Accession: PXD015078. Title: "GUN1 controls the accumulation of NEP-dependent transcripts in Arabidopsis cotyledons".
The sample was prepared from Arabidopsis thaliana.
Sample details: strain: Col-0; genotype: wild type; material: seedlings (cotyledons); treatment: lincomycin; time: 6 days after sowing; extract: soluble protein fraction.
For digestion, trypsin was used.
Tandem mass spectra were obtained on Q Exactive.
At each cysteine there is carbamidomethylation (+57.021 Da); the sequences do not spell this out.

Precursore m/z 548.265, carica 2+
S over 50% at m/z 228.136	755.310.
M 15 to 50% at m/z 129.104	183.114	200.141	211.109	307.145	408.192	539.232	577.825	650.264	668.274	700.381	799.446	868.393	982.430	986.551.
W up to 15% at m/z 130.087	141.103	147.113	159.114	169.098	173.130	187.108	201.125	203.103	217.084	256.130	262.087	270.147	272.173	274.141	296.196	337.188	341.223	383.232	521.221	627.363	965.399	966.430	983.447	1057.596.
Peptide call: LNLSEMTCK - 99%
Formula: C44H78N12O16S2 | Theoretical neutral mass: 1094.5100 Da | Backbone bonds with an ion: 8 of 8 | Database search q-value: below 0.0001 | Protein's organism: Arabidopsis thaliana | Stretches of unproven order: none
Ion assignments: y1 = 147.113, y2 = 307.145, y3 = 408.192, y4 = 539.232, y5 = 668.274, y6 = 755.310, y7 = 868.393, y8 = 982.430, b2 = 228.136, b3 = 341.223, y1-H2O = 129.104, y1-NH3 = 130.087, y4-H2O = 521.221, y5-H2O = 650.264, y8-NH3 = 965.399, b2-NH3 = 211.109, a2 = 200.141, int LS-CO = 173.130, int LS-H2O = 183.114, int LS = 201.125, int SE = 217.084, int TC = 262.087